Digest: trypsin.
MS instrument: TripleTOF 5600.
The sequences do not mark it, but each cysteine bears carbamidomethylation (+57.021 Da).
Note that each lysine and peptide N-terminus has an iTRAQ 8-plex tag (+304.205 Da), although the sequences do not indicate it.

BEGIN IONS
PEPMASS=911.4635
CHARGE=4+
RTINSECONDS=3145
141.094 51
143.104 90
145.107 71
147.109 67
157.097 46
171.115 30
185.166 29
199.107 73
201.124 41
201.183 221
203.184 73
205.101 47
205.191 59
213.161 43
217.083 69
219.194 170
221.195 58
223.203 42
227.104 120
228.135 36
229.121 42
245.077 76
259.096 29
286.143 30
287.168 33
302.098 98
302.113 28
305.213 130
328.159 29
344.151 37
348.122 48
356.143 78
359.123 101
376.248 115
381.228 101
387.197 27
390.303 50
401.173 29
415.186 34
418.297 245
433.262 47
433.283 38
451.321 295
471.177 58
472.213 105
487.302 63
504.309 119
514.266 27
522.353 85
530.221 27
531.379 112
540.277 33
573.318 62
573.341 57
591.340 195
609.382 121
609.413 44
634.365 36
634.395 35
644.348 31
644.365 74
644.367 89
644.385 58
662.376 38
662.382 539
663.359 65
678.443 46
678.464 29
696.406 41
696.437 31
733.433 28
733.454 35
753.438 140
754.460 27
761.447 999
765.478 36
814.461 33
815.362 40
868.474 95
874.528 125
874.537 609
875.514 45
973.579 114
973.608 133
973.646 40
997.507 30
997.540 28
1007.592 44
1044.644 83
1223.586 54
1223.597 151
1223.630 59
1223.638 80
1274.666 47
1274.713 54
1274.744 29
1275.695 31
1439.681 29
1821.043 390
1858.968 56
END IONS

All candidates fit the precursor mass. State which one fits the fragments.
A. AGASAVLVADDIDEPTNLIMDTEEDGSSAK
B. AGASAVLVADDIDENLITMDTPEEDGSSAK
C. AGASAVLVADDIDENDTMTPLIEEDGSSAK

B (AGASAVLVADDIDENLITMDTPEEDGSSAK). Match counts for b and y ions: 16 for A, 19 for B and 16 for C.

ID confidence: firm, 99%
Peaks accounted for: ADD internal 302.098, tag ion 305.213, TMD internal 348.122, PEE internal 356.143, b1 376.248, y1 451.321, b3 504.309, y2 522.353, b4 591.340, y3 609.382, b5-H2O 644.367, b5 662.376, y4 696.406, a6 733.454, y5 753.438, b6 761.447, y6 868.474, b7 874.528, b8 973.608, y7 997.507, b9 1044.644, y9 1223.597, b11 1274.666, y11 1439.681, b16 1858.968